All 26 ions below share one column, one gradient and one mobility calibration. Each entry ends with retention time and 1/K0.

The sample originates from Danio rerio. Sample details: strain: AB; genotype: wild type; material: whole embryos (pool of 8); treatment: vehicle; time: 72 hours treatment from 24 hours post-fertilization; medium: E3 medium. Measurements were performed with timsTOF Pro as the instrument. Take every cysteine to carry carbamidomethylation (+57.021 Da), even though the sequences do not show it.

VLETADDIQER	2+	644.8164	52.0	0.916
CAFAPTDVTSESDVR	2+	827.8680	54.6	1.037
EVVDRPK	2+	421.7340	17.5	0.746
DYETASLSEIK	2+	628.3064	53.2	0.912
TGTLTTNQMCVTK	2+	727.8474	51.9	0.961
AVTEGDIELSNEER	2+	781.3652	52.1	0.978
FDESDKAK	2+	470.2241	15.2	0.773
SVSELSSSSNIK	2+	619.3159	51.8	0.899
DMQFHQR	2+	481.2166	21.1	0.795
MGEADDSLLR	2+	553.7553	61.3	0.848
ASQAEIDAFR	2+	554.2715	56.9	0.833
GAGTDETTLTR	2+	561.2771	22.1	0.838
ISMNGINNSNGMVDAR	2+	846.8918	55.7	1.020
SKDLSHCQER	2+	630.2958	5.6	0.847
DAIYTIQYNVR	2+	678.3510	61.4	0.935
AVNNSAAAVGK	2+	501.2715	18.9	0.775
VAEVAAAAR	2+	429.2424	21.3	0.747
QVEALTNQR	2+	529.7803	22.9	0.821
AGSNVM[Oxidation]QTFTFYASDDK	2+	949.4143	62.0	1.095
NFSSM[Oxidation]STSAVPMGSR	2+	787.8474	52.4	0.971
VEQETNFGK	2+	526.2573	21.7	0.823
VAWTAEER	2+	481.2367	54.7	0.769
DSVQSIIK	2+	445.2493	55.1	0.774
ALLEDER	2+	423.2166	25.4	0.764
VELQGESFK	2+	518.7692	53.8	0.817
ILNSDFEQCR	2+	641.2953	55.7	0.907